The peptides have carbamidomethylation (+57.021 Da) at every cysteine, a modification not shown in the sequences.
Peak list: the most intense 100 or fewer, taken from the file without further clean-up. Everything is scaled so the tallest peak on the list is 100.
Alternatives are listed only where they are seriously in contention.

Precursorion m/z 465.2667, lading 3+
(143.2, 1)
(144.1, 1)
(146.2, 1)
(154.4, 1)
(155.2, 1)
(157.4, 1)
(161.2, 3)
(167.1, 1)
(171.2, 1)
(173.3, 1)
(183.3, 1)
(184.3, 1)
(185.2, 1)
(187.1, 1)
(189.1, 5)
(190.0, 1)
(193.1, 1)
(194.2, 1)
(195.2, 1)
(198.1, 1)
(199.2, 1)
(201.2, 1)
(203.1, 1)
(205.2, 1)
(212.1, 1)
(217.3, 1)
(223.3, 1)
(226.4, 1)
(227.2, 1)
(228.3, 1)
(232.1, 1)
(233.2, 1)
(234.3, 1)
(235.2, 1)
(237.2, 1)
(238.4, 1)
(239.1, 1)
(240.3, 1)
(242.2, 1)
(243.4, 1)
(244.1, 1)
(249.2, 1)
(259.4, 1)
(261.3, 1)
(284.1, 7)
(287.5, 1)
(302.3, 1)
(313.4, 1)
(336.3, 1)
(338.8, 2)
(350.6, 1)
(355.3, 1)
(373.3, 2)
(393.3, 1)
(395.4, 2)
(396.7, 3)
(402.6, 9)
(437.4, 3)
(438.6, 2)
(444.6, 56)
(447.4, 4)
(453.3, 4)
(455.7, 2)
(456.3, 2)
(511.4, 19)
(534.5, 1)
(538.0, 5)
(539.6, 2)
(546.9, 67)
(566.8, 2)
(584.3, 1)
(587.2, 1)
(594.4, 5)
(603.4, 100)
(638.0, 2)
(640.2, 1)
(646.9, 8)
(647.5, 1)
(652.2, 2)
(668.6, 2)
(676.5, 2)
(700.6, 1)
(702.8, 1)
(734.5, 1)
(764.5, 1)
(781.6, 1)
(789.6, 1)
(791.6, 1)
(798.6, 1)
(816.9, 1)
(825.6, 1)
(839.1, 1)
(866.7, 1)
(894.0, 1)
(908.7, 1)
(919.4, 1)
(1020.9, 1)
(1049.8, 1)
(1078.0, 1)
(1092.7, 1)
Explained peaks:
mz,ion
539.6,y4
338.8,y5 2+ +H
511.4,y8 2+ +TMI
546.9,y9 2+ +A
603.4,y10 2+ +I
402.6,y10 3+
646.9,y11 2+ +S
189.1,b2 +TS
538.0,y9-H2O 2+
594.4,y10-H2O 2+
638.0,y11-H2O 2+
284.1,b3-H2O
161.2,a2
Ranking:
- TSIATMIHLIQR[Label:13C(6)15N(4)] | very high
Theoretical neutral mass: 1392.7787 Da
Precursor error: -0.3 ppm
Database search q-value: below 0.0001
Protein's organism: Staphylococcus aureus
Residues whose order the peaks leave open: T5-I7, L9-R12

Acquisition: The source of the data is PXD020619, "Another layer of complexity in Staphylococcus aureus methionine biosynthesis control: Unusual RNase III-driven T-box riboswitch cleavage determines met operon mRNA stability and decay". The origin of the sample is Staphylococcus aureus subsp. aureus str. Newman. Experimental condition: strain: Newman; material: cells; medium: chemically defined medium without methionine; treatment: methionine addition after methionine deprivation; dose: 10 mM methionine. Protease for the digest: trypsin. Expect fragment mass errors of up to 0.5 m/z.